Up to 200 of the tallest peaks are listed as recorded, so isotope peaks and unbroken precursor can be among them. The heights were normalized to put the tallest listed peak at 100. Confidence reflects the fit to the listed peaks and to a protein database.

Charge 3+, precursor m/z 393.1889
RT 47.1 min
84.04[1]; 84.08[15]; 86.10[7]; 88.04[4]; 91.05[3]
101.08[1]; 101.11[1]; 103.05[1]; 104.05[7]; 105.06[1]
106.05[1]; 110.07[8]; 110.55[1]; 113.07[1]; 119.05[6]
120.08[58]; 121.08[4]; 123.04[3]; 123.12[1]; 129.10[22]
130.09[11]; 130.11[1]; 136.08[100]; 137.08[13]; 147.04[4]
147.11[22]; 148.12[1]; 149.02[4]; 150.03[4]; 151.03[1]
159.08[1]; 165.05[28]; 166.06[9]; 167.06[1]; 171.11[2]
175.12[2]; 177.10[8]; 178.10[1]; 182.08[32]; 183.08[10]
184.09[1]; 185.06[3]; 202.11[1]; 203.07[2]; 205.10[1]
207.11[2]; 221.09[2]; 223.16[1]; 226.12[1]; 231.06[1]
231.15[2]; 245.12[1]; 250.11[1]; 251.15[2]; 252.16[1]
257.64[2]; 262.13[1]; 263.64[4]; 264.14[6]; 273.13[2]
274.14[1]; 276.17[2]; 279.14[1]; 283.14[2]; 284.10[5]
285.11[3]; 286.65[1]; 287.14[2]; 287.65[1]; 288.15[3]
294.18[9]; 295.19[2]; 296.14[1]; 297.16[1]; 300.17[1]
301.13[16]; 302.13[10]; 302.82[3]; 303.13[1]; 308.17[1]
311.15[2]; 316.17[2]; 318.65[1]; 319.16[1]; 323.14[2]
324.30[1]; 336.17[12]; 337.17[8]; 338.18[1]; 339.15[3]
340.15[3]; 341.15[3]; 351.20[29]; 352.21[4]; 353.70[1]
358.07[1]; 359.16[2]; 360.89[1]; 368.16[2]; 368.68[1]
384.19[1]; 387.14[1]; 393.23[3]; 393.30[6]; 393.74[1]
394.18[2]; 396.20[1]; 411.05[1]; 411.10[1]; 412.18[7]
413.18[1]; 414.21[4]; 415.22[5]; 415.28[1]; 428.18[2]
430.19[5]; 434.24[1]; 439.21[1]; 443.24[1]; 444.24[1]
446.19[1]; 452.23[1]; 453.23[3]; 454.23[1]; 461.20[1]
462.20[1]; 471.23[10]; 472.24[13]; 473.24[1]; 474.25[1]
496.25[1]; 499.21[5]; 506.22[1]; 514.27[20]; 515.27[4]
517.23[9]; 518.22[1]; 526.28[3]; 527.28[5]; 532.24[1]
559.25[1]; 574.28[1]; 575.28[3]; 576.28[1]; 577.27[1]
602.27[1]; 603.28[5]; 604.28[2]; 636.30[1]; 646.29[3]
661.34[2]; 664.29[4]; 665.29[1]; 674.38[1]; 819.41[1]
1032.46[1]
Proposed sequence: DDKASFYGFK (0.99)
Mods: none
Chemical formula: C55H76N12O17
Monoisotopic mass: 1176.5451 Da
Mass error: -0.2 ppm
Source protein: E3 ubiquitin-protein ligase MYCBP2 (Mycbp2, Q7TPH6)
Taxon: Mus musculus
Precursor neutral mass: 1176.545 Da
Residues the ladder does not order: none
Fragment ions: 84.08 Imm-K-NH3 | 88.04 a1 | 101.11 Imm-K | 120.08 Imm-F | 121.08 Imm-F M+1 | 129.10 y1-H2O | 130.09 y1-NH3 | 130.11 y1-H2O M+1 | 136.08 Imm-Y | 137.08 Imm-Y M+1 | 147.11 y1 | 148.12 y1 M+1 | 159.08 int. AS | 177.10 int. GF-CO | 178.10 int. GF-CO M+1 | 203.07 a2 | 205.10 int. GF | 221.09 int. YG | 231.06 b2 | 250.11 b5-H2O++ | 257.64 y4++ | 276.17 y2-H2O | 294.18 y2 | 295.19 y2 M+1 | 341.15 b3-H2O | 351.20 y3 | 352.21 y3 M+1 | 359.16 b3 | 368.16 int. FYG | 412.18 b4-H2O | 413.18 b4-H2O M+1 | 430.19 b4 | 499.21 b5-H2O | 514.27 y4 | 515.27 y4 M+1 | 517.23 b5 | 518.22 b5 M+1 | 636.30 a6 | 646.29 b6-H2O | 661.34 y5 | 664.29 b6 | 665.29 b6 M+1 | 819.41 y7

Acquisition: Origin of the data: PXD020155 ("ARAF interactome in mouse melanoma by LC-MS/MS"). The sample was prepared from Mus musculus. Sample details: strain: NRAS-mutated mouse melanoma cells; material: cultured melanoma cells; medium: HAM F-12 with 10% fetal bovine serum; extract: anti-ARAF immunoprecipitation, on-bead tryptic digest. Protein digestion was performed with trypsin. The spectra come from Q Exactive HF-X, and fragmentation was by HCD.